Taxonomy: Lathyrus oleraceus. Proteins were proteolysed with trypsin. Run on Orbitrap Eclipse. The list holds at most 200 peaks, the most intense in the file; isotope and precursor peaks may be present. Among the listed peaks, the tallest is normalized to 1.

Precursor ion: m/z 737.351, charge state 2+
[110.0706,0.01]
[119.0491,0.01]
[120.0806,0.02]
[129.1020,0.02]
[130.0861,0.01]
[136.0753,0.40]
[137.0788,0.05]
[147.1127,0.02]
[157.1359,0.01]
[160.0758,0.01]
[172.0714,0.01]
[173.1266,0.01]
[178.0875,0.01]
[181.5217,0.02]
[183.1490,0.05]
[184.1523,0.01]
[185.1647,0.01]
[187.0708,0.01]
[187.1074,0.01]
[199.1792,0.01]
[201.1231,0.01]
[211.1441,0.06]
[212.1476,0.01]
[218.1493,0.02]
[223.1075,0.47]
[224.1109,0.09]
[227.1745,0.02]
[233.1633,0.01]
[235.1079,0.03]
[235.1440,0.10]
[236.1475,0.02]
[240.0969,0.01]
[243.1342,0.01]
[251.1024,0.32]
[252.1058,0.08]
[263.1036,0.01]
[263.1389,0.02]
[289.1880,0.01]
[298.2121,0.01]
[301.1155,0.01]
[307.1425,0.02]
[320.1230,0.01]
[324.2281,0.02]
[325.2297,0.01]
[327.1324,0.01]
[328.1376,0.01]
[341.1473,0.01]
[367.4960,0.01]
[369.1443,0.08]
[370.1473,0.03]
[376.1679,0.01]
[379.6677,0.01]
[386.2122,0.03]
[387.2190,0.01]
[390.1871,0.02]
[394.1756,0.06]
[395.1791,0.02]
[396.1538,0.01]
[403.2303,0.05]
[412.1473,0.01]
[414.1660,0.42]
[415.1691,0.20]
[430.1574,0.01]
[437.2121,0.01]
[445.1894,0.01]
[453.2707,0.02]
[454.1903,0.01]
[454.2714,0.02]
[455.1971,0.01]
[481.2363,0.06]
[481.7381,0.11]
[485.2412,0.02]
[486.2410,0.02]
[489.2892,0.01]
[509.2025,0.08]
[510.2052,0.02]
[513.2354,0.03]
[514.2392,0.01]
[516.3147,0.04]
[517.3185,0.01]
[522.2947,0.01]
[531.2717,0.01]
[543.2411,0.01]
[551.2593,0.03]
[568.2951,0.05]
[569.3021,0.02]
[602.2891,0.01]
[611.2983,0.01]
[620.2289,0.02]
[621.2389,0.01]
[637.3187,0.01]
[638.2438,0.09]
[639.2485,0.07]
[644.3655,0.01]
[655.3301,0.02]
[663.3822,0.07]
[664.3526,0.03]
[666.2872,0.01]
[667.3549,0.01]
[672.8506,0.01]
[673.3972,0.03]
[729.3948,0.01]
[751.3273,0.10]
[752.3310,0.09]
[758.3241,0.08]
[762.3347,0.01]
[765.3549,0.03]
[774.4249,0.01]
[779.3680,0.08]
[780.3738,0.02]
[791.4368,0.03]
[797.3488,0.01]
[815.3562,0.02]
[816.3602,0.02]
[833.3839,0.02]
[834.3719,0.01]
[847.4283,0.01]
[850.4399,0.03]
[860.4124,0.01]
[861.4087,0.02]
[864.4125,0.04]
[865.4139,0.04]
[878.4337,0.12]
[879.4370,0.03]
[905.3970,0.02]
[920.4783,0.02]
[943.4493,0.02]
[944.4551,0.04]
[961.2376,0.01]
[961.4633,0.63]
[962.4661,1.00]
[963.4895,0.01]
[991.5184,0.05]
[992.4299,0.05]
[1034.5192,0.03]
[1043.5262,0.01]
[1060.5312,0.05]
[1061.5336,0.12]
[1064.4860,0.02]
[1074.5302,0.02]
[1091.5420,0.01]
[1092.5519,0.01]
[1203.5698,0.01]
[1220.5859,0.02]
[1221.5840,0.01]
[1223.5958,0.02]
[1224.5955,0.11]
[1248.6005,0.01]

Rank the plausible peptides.
SYYVPLIEDSC(+57.02)K
Confidence in the match: very high

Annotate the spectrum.
y1-H2O 129.1020
y1-NH3 130.0861
Imm-Y 136.0753
Imm-Y M+1 137.0788
y1 147.1127
internal-PL-CO 183.1490
internal-PL-CO M+1 184.1523
internal-LI-CO 199.1792
internal-PL 211.1441
internal-PL M+1 212.1476
a2 223.1075
a2 M+1 224.1109
internal-LI 227.1745
internal-YV-CO 235.1440
internal-YV-CO M+1 236.1475
internal-IE 243.1342
b2 251.1024
b2 M+1 252.1058
internal-YV 263.1389
y2 307.1425
internal-PLI 324.2281
internal-PLI M+1 325.2297
internal-YY 327.1324
y6++ 376.1679
y3 394.1756
y3 M+1 395.1791
b3-H2O 396.1538
b3 414.1660
b3 M+1 415.1691
internal-IEDS 445.1894
internal-PLIE 453.2707
y8++ 481.2363
a4 485.2412
y4 509.2025
y4 M+1 510.2052
b4 513.2354
b4 M+1 514.2392
internal-PLIED 568.2951
internal-PLIED M+1 569.3021
y5-H2O 620.2289
y5 638.2438
y5 M+1 639.2485
internal-PLIEDS 655.3301
y6 751.3273
y6 M+1 752.3310
y7 864.4125
y8-H2O 943.4493
y8 961.4633
y9 1060.5312
y10 1223.5958

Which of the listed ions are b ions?
b2, b3 and b4.